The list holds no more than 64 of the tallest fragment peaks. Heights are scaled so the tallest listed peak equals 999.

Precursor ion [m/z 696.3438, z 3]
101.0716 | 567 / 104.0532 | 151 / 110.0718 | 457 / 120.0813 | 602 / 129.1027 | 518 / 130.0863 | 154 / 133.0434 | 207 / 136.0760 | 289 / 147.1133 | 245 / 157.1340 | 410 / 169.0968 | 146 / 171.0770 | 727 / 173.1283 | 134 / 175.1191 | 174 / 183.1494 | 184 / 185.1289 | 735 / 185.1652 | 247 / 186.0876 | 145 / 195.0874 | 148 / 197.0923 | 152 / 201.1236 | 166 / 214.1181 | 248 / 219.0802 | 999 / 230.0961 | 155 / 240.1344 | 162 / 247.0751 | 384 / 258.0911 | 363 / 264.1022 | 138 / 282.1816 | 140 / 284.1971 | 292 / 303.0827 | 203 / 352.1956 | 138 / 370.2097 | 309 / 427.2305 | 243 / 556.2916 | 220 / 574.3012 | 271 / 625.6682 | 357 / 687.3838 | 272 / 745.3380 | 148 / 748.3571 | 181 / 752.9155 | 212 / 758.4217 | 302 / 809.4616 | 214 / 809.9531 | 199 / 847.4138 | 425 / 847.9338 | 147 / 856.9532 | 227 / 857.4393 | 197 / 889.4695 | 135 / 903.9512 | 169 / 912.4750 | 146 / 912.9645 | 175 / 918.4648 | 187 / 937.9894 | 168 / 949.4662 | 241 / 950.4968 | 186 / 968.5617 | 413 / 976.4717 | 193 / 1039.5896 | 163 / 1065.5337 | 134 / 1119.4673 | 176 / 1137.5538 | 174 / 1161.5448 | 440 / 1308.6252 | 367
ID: DMQGTEEEKAPLALFGHTL
Chance of being right: 99%
PTMs: none
Monoisotopic mass: 2086.0041 Da
Precursor error: +2.6 ppm
Matched intensity: 39%
Bonds covered: 9 of 18
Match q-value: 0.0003
Protein's organism: Homo sapiens
Peptide ends: one end was not made by the enzyme
Fragment annotation: imm Q at 101.0716; imm M at 104.0532; imm H at 110.0718; imm F at 120.0813; y_4(2+) at 214.1181; a_2 at 219.0802; b_2 at 247.0751; internal APL at 282.1816; y_3-18 at 352.1956; y_3 at 370.2097; y_4 at 427.2305; y_5-18 at 556.2916; y_5 at 574.3012; y_6 at 687.3838; b_14-18(2+) at 748.3571; y_7 at 758.4217; y_16-18(2+) at 847.9338; y_16(2+) at 856.9532; y_17-17(2+) at 912.4750; y_9 at 968.5617; y_10 at 1039.5896; b_10 at 1119.4673

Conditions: The sample is from Homo sapiens. Non-targeted proteomics of post-mortem brain tissue from Parkinson's disease patients with a GBA1 mutation, idiopathic Parkinson's disease patients and matched controls. The study asks how protein levels and pathways differ between these groups across five brain regions. Proteins were cut into peptides with trypsin. Which instrument and fragmentation? Q Exactive HF and HCD.